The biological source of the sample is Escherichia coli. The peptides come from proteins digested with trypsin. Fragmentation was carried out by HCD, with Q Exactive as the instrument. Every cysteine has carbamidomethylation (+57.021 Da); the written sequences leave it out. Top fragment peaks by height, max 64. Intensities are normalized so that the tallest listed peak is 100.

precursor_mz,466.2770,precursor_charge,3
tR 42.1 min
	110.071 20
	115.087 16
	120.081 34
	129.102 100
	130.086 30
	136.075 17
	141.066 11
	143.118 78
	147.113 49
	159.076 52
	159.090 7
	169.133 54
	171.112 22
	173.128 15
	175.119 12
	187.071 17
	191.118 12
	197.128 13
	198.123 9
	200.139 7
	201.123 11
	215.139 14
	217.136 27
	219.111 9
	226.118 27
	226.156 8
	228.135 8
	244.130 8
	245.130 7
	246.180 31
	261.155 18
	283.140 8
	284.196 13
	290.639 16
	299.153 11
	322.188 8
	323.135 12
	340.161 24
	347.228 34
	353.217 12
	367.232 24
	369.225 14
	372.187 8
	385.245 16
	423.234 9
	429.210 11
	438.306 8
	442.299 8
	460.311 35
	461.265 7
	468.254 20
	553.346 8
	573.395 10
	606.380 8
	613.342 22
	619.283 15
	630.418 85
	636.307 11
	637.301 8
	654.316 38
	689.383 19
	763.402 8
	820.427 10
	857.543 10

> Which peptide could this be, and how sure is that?
- DAKPQGGIGLLTVK - 0.99

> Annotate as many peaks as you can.
y1 at 147.113, y2 at 246.180, y3 at 347.228, y4 at 460.311, y5 at 573.395, y6 at 630.418, y9 at 857.543, b2 at 187.071, b6^2 at 299.153, b7 at 654.316, y1-H2O at 129.102, y1-NH3 at 130.086, y4-H2O at 442.299, b6-NH3^2 at 290.639, b7-H2O at 636.307, a2 at 159.076, int GGI at 228.135, int PQG at 283.140, int IGL at 284.196, int PQGG at 340.161, int GLLT at 385.245

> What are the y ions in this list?
y1, y2, y3, y4, y5, y6 and y9.